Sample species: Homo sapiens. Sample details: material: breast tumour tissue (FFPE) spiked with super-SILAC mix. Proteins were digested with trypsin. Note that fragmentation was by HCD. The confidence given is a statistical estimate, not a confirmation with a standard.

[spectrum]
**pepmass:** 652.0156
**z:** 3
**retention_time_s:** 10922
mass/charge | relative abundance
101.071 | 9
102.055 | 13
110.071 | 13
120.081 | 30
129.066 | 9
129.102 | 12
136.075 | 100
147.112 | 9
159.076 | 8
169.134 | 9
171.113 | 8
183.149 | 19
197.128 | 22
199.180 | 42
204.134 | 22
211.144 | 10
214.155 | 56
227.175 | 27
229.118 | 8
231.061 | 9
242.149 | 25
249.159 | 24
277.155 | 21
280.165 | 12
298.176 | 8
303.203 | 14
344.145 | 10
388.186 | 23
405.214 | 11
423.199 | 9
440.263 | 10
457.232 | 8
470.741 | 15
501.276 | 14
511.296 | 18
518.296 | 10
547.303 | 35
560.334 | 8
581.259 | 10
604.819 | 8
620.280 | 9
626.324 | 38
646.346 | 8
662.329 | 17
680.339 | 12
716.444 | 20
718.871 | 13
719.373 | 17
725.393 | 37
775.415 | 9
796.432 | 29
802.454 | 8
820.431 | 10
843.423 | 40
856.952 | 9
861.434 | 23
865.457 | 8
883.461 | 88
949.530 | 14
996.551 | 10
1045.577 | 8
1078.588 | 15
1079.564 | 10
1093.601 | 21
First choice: QIYLLDDPLSAVDAHVGK
Reliability: 80%
Also possible: QLYLLDDPLSAVDAHVGK (prob. 15%)
The sequence fits with Ile and with Leu.
Measured neutral mass: 1953.025 Da
Explained peaks under the best match: y1+ = 147.112, y2+ = 204.134, y3+ = 303.203, y4+ = 440.263, y5+ = 511.296, y6+ = 626.324, y7+ = 725.393, y8+ = 796.432, y9+ = 883.461, y10+ = 996.551, y11+ = 1093.601, y11++ = 547.303, y12++ = 604.819, y13++ = 662.329, y14++ = 718.871, y15++ = 775.415, y16++ = 856.952, b2+ = 242.149, b3+ = 405.214, b4+ = 518.296, b7+ = 861.434, y1-H2O+ = 129.102, y9-H2O+ = 865.457, b3-NH3+ = 388.186, b4-NH3+ = 501.276, b7-H2O+ = 843.423, a1+ = 101.071, a2+ = 214.155, int. SA = 159.076, int. AV = 171.113, int. PL-CO = 183.149, int. LL-CO = 199.180, int. PL = 211.144, int. LL = 227.175, int. LD = 229.118, int. DD = 231.061, int. IY-CO = 249.159, int. IY = 277.155, int. PLS-H2O = 280.165, int. PLS = 298.176, int. LDD = 344.145, int. VDAH = 423.199, int. LLDD = 457.232, imm. H = 110.071, imm. Y = 136.075, y14++ isotope = 719.373